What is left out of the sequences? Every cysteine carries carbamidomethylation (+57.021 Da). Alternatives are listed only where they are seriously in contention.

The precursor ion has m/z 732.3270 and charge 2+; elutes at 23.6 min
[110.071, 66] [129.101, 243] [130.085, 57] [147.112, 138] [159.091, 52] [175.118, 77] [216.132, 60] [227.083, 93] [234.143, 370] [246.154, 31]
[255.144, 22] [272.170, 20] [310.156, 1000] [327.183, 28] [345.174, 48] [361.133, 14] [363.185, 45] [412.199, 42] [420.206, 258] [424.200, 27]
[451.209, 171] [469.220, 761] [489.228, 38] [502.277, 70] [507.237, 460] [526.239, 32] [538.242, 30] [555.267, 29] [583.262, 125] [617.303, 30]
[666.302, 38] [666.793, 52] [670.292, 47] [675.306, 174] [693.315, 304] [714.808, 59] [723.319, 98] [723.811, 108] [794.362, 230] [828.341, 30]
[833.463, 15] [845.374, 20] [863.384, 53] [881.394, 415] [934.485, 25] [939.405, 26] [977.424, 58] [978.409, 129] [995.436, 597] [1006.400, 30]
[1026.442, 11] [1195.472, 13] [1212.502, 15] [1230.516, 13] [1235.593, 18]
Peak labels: y1 147.11 | y2 234.14 | y3 363.19 | y4 420.21 | y5 507.24 | y6 693.32 | y7 794.36 | y8 881.39 | y9 995.44 | y10++ 675.31 | b3 469.22 | b4 583.26 | b5 670.29 | b10 1230.52 | y1-H2O 129.10 | y1-NH3 130.09 | y2-H2O 216.13 | y3-H2O 345.17 | y5-H2O 489.23 | y8-H2O 863.38 | y9-H2O 977.42 | y9-NH3 978.41 | y10-H2O++ 666.30 | y10-NH3++ 666.79 | b3-H2O 451.21 | b7-H2O 939.41 | b8-H2O 1026.44 | b10-H2O 1212.50 | a4 555.27 | parent-H2O++ 723.32 | parent-NH3++ 723.81 | internal SGES 361.13 | internal GK[+226.0776] 412.20 | internal GK[+226.0776]N 526.24 | Imm-W 159.09
Best match: GGK[+226.0776]NSTWSGESK [90%]
PTMs: biotinylation on K3
Monoisotopic mass: 1462.6511 Da
Matched intensity: 76%
Bonds covered: 10 of 11
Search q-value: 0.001
Source protein: Nucleolin (NCL, P19338)

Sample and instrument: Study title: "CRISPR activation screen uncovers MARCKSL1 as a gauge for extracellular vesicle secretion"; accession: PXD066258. The sample was sourced from Homo sapiens. The enzyme used for digestion was trypsin. Peptide fragmentation: HCD.